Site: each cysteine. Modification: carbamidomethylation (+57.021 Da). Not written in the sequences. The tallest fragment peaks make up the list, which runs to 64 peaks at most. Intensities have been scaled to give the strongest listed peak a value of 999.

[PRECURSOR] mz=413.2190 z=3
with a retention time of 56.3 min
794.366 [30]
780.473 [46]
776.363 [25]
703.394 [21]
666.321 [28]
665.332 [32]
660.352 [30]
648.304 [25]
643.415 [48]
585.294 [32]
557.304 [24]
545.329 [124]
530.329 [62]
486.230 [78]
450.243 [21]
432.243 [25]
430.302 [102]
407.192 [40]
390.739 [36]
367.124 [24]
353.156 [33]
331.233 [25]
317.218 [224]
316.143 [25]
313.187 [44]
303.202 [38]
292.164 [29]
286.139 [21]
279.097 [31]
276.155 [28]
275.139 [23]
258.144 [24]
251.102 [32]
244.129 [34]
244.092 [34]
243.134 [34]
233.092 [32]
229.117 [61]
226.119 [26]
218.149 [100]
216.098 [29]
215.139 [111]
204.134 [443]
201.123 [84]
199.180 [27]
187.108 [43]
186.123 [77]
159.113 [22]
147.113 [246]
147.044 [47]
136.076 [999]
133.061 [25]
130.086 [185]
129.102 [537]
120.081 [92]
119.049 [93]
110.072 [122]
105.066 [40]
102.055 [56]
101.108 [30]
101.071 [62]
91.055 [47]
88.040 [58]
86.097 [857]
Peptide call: YKDQGTDLLGK (prob. 99%)
Bond coverage: 8 of 10
Order taken from the database: Y1-K2, G5-T6
Peaks accounted for: imm. L/I at 86.097, imm. D at 88.040, imm. Q at 101.071, imm. K at 101.108, y1-H2O at 129.102, y1-NH3 at 130.086, imm. Y at 136.076, y1 at 147.113, y3²⁺ at 159.113, y2-H2O at 186.123, y2-NH3 at 187.108, internal DL-CO at 201.123, y2 at 204.134, internal DQ-CO at 216.098, internal DL at 229.117, internal DQ at 244.092, internal KD at 244.129, b2-NH3 at 275.139, b2 at 292.164, y3 at 317.218, b3 at 407.192, y4 at 430.302, y5 at 545.329, y7 at 703.394
Probably co-isolated: LESQHLAQIAK (3+, m/z 413.23): y2 at 218.149, b2 at 243.134, y3 at 331.233, y5 at 530.329, y6 at 643.415, y7 at 780.473

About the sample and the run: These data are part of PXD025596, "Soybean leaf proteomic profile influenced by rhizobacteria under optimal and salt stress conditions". Organism of origin: Glycine max. Sample details: material: leaf; setting: growth chamber, vermiculite; time: 28 days after planting. The sample was digested using trypsin. Instrument used: Q Exactive HF.